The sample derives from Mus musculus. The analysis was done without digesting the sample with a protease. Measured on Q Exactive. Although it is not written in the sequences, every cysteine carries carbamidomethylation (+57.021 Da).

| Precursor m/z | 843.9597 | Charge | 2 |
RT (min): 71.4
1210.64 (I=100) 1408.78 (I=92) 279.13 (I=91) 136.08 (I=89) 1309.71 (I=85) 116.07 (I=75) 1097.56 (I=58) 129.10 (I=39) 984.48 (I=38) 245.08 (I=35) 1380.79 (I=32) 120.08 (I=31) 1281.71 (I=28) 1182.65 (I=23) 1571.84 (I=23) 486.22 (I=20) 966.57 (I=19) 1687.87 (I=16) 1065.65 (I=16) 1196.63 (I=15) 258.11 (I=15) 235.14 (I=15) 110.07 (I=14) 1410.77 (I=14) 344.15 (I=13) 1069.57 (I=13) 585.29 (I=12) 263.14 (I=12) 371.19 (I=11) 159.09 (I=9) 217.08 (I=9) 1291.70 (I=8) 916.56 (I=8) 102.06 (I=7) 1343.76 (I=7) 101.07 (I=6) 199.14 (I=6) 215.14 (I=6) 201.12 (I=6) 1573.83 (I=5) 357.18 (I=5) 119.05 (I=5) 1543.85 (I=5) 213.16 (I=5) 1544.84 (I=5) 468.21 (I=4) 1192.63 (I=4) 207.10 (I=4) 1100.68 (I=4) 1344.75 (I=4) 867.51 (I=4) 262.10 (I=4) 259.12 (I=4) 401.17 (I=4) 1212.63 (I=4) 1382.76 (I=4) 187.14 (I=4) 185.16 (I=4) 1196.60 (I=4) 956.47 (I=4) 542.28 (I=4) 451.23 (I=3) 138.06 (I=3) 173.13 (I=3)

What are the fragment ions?
| m/z | ion |
|---|---|
| 116.07 | y1 +P |
| 279.13 | y2 +Y |
| 916.56 | y8 |
| 1100.68 | y10 +AL |
| 1343.76 | y13 +GGE |
| 245.08 | b2 +DE |
| 344.15 | b3 +V |
| 401.17 | b4 +G |
| 984.48 | b10 |
| 1097.56 | b11 +L |
| 1210.64 | b12 +L |
| 1309.71 | b13 +V |
| 1408.78 | b14 +V |
| 1571.84 | b15 +Y |
| 1192.63 | b12-H2O |
| 1291.70 | b13-H2O |
| 217.08 | a2 |
| 956.47 | a10 |
| 1069.57 | a11 |
| 1182.65 | a12 |
| 1281.71 | a13 |
| 1380.79 | a14 |
| 1543.85 | a15 |
| 185.16 | LV-CO internal |
| 199.14 | VV internal |
| 213.16 | LV internal |
| 235.14 | VY-CO internal |
| 258.11 | GEA internal |
| 263.14 | VY internal |
| 371.19 | GEAL internal |
| 102.06 | imm. E |
| 136.08 | imm. Y |

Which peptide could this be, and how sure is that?
DEVGGEALGRLLVVYP
ID confidence: 99%

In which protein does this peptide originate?
Hemoglobin subunit beta-2 (Hbb-b2, P02089), residues 22 to 37 (other genes whose proteins hold it: 7).

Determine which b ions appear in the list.
b2, b3, b4, b10, b11, b12, b13, b14 and b15.

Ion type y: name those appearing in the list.
y1, y2, y8, y10 and y13.

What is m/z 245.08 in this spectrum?
Peak m/z 245.08 -> b2: the first 2 residues (DE), charge 1+.